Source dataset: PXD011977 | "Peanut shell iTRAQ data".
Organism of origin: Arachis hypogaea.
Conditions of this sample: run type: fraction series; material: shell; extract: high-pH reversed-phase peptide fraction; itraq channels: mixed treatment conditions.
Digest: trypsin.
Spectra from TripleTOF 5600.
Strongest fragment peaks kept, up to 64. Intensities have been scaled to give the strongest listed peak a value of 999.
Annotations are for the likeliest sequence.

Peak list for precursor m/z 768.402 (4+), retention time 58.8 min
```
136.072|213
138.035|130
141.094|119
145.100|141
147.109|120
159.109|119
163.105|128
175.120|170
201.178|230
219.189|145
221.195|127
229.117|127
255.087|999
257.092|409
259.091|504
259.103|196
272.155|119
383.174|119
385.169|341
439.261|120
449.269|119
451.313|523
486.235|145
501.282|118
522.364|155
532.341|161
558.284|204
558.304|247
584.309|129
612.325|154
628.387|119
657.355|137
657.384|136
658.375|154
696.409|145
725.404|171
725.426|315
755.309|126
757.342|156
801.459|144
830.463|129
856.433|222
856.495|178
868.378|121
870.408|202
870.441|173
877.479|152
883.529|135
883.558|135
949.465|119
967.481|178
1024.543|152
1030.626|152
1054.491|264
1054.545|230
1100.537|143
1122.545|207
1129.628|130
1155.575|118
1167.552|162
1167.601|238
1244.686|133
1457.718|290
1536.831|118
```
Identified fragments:
y1: 175.120
b2: 449.269
y4: 501.282
y5: 558.304
b3: 612.325
y6: 657.355
y12 2+: 658.375
b4: 725.404
y8: 883.529
y11: 1244.686
Candidate: [iTRAQ8plex]-SGYIMNTSIAGLENADVFLLVGTQPR - 90%
Modifications: an iTRAQ 8-plex tag on the N-terminus | Elemental formula: C129[13C]7H220N35[15N]O42S | Theoretical neutral mass: 3069.6112 Da | Explained intensity: 13% | Neutral mass: 3069.579 Da | Residues the ladder does not order: S1-G2, M5-N14, D16-F18, T23-P25